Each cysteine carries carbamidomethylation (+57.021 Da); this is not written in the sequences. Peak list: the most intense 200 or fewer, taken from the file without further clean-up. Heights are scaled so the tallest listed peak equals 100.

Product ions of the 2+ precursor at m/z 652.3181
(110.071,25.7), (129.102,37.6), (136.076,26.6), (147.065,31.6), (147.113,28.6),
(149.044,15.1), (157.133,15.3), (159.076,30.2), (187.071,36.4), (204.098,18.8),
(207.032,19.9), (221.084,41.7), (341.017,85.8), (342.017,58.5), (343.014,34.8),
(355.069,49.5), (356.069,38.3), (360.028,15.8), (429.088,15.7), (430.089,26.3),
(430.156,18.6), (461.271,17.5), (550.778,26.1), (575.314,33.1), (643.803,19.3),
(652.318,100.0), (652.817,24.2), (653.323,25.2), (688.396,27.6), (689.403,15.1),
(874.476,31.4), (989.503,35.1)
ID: DAQDWLNKADK (confidence 0.99)
Mods: none | Theoretical neutral mass: 1302.6204 Da | Matched intensity: 47% | Observed mass: 1302.622 Da
Interpreted peaks: y1 = 147.113, y4 = 461.271, y5 = 575.314, y6 = 688.396, y7 = 874.476, y8 = 989.503, b2 = 187.071, b4 = 430.156, y1-H2O = 129.102, a2 = 159.076, p-NH3++ = 643.803, p++ = 652.318, p++ isotope = 652.817, p++ 2nd isotope = 653.323, y6 isotope = 689.403

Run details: Metaproteomic analysis of biological traces recovered from historical garments to identify proteins from humans, microbes and other organisms. Thirteen textile samples were analysed. Sample details: material: biological traces on historical clothing; extract: SDS-PAGE single band, trypsin digest. Digestion protease: trypsin. For these measurements the instrument was Orbitrap Astral.